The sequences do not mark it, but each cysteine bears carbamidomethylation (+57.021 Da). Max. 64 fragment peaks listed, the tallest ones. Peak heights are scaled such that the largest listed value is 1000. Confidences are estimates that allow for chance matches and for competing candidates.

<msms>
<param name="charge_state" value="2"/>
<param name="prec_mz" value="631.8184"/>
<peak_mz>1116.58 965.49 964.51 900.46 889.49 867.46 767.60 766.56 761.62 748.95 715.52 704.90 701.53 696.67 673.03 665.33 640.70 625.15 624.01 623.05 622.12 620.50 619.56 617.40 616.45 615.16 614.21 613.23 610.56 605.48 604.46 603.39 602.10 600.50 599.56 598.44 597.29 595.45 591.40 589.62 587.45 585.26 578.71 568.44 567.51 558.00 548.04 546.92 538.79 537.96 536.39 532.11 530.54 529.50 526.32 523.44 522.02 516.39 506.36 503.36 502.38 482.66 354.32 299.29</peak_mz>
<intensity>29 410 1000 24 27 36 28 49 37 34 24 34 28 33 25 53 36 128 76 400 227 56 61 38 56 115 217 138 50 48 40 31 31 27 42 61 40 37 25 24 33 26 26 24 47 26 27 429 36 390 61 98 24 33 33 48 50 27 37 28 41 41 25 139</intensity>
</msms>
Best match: GIQPTTEEIM(ox)K
Confidence: confident
Modifications: oxidation on M10; Calculated monoisotopic mass: 1261.6224 Da; Intensity explained: 53%; Bond coverage: 6 of 10; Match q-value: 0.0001; Order not fixed by the main ion series: G1-I2, E8-M10
Ions assigned:
  299.29 b3
  536.39 y4
  537.96 y9-18^2+
  546.92 y9^2+
  598.44 b6
  623.05 precursor-18^2+
  665.33 y5
  867.46 y7
  964.51 y8
  965.49 y8 iso1
  1116.58 b10

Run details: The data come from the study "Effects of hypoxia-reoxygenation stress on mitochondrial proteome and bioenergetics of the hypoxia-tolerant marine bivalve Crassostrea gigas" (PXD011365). The sample originates from Magallana gigas. Sample details: material: gill mitochondria; extract: phosphoprotein-enriched mitochondrial proteins. Protein digestion was performed with trypsin. Fragment tolerance: 0.5 m/z.